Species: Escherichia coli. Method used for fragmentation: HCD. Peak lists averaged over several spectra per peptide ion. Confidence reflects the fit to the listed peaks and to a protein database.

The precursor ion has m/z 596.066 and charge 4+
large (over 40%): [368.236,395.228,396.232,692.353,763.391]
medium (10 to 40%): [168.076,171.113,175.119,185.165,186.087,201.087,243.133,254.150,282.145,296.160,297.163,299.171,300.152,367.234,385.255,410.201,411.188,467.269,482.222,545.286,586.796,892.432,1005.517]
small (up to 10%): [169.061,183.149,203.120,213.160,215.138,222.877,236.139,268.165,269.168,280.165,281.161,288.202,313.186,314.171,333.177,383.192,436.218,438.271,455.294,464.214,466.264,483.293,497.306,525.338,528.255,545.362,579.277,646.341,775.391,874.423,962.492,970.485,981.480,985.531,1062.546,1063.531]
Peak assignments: y1+ +R = 175.12, y2+ +L = 288.20, y3+ +P = 385.26, y4+ +C(cam) = 545.29, y5+ +F = 692.35, y6+ +A = 763.39, y7+ +E = 892.43, y8+ +L = 1005.52, y9+ +G = 1062.55, y4-NH3+ = 528.26, y7-H2O+ = 874.42, y10-H2O++ = 586.80, GLE-H2O internal = 282.15, LEA-H2O internal = 296.16, QGL internal = 299.17, GLE internal = 300.15, LEA internal = 314.17
Putative peptide: FSN(deam)LRPAKLYQGLEAFC(cam)PLR
P(correct): 0.90
Molecular formula: C109H169N29O29S | Calculated mass: 2380.2362 Da | Share of listed intensity explained: 39% | Source protein: 3-isopropylmalate dehydrogenase (leuB, P30125) | Species: Escherichia coli | Order not fixed by the main ion series: F1-Q11